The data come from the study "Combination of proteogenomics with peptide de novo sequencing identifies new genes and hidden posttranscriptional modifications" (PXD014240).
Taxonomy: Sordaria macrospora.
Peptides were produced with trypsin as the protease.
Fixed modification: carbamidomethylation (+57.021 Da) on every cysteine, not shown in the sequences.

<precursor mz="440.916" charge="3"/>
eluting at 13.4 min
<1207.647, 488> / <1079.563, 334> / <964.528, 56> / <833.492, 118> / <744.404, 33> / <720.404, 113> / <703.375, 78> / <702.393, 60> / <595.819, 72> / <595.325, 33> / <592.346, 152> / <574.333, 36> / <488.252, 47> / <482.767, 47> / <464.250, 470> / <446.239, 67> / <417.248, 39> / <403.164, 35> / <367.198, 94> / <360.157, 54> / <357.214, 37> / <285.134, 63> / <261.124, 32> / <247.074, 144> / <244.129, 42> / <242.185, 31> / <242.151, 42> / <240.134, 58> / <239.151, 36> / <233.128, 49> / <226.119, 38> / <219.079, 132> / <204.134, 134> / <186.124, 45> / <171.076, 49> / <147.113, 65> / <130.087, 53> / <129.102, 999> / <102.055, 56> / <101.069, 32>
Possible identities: {"IKDMLQKPYGK": "very strong, 99%"}
Modified residues: none; Calculated mass: 1319.7271 Da; Intensity explained: 89%; Bond coverage: 10 of 10; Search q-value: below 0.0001; Protein match: Hemerythrin-like domain-containing protein (SMACR_12124, A0A8S8ZZ56); Position in protein: 140-150; Species: Sordaria macrospora; Precursor neutral mass: 1319.726 Da; Order taken from the database: none
Annotated peaks: 129.102 [y1-H2O] | 130.087 [y1-NH3] | 147.113 [y1] | 186.124 [y2-H2O] | 204.134 [y2] | 219.079 [internal DM-CO] | 233.128 [internal PY-CO] | 242.151 [internal LQ] | 242.185 [b2] | 244.129 [internal KD] | 247.074 [internal DM] | 261.124 [internal PY] | 357.214 [b3] | 360.157 [internal DML] | 367.198 [y3] | 417.248 [y7^2] | 446.239 [y4-H2O] | 464.250 [y4] | 482.767 [y8^2] | 488.252 [b4] | 592.346 [y5] | 595.325 [y10-H2O^2] | 595.819 [y10-NH3^2] | 703.375 [y6-NH3] | 720.404 [y6] | 833.492 [y7] | 964.528 [y8] | 1079.563 [y9] | 1207.647 [y10]